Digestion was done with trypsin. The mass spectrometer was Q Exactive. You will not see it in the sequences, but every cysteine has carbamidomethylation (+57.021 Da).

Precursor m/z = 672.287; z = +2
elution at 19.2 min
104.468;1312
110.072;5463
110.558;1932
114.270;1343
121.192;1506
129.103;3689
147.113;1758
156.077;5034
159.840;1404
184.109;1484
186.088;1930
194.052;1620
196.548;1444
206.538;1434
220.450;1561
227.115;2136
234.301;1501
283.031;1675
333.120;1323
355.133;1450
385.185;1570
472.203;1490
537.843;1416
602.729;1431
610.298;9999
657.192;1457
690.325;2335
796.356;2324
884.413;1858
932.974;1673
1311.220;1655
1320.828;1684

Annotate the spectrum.
156.077 is y1 | 227.115 is y2 | 385.185 is y4 | 610.298 is y6 | 796.356 is y8 | 472.203 is y9++ | 186.088 is b2 | 110.072 is imm H

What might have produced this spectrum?
ANNTM(ox)ADPQSAAH 99%

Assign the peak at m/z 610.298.
The signal at m/z 610.298 corresponds to y6, namely the last 6 residues (PQSAAH), charge 1+.